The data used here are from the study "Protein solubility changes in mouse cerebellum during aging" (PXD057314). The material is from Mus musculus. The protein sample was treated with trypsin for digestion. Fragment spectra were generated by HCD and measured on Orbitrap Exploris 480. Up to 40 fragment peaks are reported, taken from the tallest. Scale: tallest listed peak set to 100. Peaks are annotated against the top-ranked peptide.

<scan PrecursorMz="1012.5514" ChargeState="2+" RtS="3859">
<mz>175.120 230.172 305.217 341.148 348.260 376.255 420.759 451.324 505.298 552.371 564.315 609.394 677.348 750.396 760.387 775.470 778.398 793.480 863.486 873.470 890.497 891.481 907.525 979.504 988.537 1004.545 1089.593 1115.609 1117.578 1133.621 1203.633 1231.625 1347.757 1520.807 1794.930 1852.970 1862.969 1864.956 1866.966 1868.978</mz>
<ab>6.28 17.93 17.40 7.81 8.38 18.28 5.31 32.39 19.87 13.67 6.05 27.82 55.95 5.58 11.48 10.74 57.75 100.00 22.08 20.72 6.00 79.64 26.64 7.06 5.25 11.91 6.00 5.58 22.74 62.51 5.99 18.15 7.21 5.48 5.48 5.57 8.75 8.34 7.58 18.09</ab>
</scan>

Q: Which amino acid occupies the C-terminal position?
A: Lysine (K).

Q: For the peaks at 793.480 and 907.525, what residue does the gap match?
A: The difference is 114.045, which corresponds to asparagine (N), residue mass 114.043.

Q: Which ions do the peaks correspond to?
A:
- 793.480: y5
- 891.481: b6
- 1133.621: y8
- 778.398: b5
- 677.348: b4
- 451.324: y1
- 609.394: y3
- 907.525: y6
- 1117.578: b8
- 863.486: a6
- 873.470: b6-H2O
- 505.298: b2
- 376.255: b1
- 1231.625: b9
- 305.217: intact tag
- 552.371: y2
- 760.387: b5-H2O
- 775.470: y5-H2O
- 348.260: a1
- 341.148: PEN internal
- 1347.757: y10
- 890.497: y6-NH3
- 1203.633: a9
- 750.396: a5
- 1115.609: y8-H2O
- 988.537: b7

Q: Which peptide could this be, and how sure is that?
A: (+304.21)-AEGDTLPENPSGTK(+304.21)
Chance of being right: 99%